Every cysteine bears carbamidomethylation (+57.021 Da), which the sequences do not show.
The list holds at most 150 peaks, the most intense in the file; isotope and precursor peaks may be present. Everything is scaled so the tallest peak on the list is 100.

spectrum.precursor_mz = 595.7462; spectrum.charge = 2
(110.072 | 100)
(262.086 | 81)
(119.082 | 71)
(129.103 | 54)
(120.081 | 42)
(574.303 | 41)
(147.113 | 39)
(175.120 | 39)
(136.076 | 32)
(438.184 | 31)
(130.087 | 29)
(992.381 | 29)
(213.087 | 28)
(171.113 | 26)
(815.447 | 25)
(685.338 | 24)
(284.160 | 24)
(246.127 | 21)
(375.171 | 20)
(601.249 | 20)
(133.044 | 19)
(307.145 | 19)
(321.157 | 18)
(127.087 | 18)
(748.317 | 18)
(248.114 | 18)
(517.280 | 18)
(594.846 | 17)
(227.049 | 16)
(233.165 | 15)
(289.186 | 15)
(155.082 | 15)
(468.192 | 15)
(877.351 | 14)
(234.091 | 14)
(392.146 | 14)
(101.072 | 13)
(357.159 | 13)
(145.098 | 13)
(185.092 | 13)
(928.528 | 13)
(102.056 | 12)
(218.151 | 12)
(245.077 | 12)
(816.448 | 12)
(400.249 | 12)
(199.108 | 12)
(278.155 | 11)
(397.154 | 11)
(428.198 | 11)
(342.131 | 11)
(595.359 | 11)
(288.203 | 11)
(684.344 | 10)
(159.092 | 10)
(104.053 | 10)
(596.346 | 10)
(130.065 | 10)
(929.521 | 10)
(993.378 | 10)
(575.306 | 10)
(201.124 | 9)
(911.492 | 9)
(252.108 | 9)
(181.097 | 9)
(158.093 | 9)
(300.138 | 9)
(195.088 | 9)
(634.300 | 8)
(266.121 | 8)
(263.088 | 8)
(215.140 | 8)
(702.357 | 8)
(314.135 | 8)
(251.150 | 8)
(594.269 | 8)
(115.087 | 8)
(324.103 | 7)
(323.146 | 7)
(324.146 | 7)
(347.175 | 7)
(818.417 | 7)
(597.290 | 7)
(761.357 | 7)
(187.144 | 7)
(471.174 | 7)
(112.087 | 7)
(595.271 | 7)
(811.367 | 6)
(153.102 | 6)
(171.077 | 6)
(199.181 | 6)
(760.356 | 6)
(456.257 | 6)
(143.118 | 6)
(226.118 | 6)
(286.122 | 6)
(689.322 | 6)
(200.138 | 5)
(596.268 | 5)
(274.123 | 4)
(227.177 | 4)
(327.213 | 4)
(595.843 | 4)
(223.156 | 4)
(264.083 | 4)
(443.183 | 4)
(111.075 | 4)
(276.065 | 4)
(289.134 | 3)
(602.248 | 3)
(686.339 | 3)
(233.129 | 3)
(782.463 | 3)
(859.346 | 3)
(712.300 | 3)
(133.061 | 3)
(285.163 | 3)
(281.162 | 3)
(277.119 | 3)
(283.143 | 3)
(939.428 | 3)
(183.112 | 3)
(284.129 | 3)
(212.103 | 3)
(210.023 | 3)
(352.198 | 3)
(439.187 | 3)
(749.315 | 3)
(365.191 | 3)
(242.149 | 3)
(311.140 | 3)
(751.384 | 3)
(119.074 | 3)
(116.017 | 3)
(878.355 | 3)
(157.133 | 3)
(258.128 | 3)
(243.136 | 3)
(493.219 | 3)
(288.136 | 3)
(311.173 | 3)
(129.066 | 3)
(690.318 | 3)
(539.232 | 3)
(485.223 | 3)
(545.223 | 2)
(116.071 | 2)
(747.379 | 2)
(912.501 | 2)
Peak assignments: 147.113 y1, 278.155 y2, 438.184 y3, 601.249 y4, 748.317 y5, 877.351 y6, 992.381 y7, 545.223 y8(2+), 199.108 b2, 314.135 b3, 443.183 b4, 129.103 y1-H2O, 130.087 y1-NH3, 859.346 y6-H2O, 181.097 b2-H2O, 171.113 a2, 342.131 internal PDE, 392.146 internal DEF, 471.174 internal FYC, 102.056 Imm-E, 104.053 Imm-M, 120.081 Imm-F, 133.044 Imm-C(cam), 136.076 Imm-Y, 439.187 y3 M+1, 602.248 y4 M+1, 749.315 y5 M+1, 878.355 y6 M+1, 993.378 y7 M+1
Likeliest peptide: TPDEFYCMK
Confidence: 0.99
Modified residues: only the fixed ones; Formula: C52H75N11O17S2; Calculated monoisotopic mass: 1189.4784 Da; Source protein: Glutamate pyruvate transaminase (ala, Q7RZ96); Position in protein: 507-515; Taxon: Neurospora crassa; Neutral mass: 1189.478 Da

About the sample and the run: The sample was prepared from Neurospora crassa. Experimental condition: strain: FGSC 2489; genotype: wild type; medium: Vogel's salts, pre-grown on 2% sucrose; treatment: D-galacturonic acid + L-rhamnose; dose: 1 mM each; time: 2 minute. Digestion of the proteins employed trypsin. Instrument of acquisition: Q Exactive.